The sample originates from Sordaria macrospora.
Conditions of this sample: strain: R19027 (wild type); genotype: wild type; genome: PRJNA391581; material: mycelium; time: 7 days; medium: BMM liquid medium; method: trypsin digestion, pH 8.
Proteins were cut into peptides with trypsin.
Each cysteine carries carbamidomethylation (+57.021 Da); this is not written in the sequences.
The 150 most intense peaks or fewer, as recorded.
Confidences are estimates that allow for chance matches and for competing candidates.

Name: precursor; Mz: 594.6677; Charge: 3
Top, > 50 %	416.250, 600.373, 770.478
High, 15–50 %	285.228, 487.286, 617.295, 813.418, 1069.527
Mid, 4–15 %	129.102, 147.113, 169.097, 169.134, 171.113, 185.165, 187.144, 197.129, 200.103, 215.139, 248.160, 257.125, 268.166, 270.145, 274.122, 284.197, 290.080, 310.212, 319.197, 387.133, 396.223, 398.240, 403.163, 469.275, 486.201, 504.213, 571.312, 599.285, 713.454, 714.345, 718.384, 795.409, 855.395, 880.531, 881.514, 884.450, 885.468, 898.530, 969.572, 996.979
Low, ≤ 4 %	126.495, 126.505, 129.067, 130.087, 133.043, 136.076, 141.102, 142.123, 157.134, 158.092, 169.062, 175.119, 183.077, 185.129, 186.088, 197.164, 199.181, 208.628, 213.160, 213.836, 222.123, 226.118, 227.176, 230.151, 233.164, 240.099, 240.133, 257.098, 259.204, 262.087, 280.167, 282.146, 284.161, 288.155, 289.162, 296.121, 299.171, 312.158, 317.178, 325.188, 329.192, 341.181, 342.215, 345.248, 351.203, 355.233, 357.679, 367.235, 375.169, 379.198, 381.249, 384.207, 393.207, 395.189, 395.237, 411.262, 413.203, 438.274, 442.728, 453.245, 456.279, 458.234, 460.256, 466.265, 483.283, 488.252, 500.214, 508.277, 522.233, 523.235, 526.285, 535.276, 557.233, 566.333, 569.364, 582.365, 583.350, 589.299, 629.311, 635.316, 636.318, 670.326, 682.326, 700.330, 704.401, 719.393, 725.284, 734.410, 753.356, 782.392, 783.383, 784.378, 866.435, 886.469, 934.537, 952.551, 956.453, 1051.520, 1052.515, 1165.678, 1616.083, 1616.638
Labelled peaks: y4 = 416.250, y8 = 770.478, y6 = 600.373, y5 = 487.286, b5 = 617.295, b7 = 813.418, b10 = 1069.527, y2 = 248.160, y7 = 713.454, y10 = 969.572, y9-NH3 = 881.514, y9-H2O = 880.531, AQ internal = 200.103, b5-H2O = 599.285, b6 = 714.345, b2 = 215.139, b8 = 884.450, b2-H2O = 197.129, CE internal = 290.080, b3-H2O = 310.212, TLCE internal = 504.213, y4-H2O = 398.240, y5-H2O = 469.275, a2 = 187.144, CEPV internal = 486.201, PAT internal = 270.145, b7-H2O = 795.409, GLL internal = 284.197, y1-H2O = 129.102, y9 = 898.530, LC internal = 274.122, VA internal = 171.113, LCE internal = 403.163, PVAQ internal = 396.223, CEP internal = 387.133, AP internal = 169.097, PVA internal = 268.166, AQG internal = 257.125, y1 = 147.113, y3 = 319.197, y2-H2O = 230.151, y12 = 1165.678, VAQ internal = 299.171, imm(C(cam)) = 133.043, LA-CO internal = 157.134, LL-CO internal = 199.181, TLC internal = 375.169, b10-H2O = 1051.520, QG internal = 186.088, LA internal = 185.129, b4 = 488.252, AP-CO internal = 141.102, GLLA internal = 355.233, a5 = 589.299, y10-NH3 = 952.551, APA internal = 240.133, LL internal = 227.176, CE-CO internal = 262.087, APAT internal = 341.181, b8-H2O = 866.435, y1-NH3 = 130.087, y12^2+ = 583.350, PVAQG internal = 453.245, LCEP internal = 500.214, y4^2+ = 208.628, y6-H2O = 582.365, QG-CO internal = 158.092, a4 = 460.256, b10-H2O M+1 = 1052.515
Peptide call: ITLCEPVAQGLLAPATK [99%]
Modifications: only the fixed ones | Elemental formula: C79H136N20O24S | Error: +3.1 ppm | Bonds covered: 14 of 16 | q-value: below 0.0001 | Source protein: Peroxisomal ATPase PEX6 (SMACR_01643, A0A8S9A059) | Organism: Sordaria macrospora | Observed mass: 1780.981 Da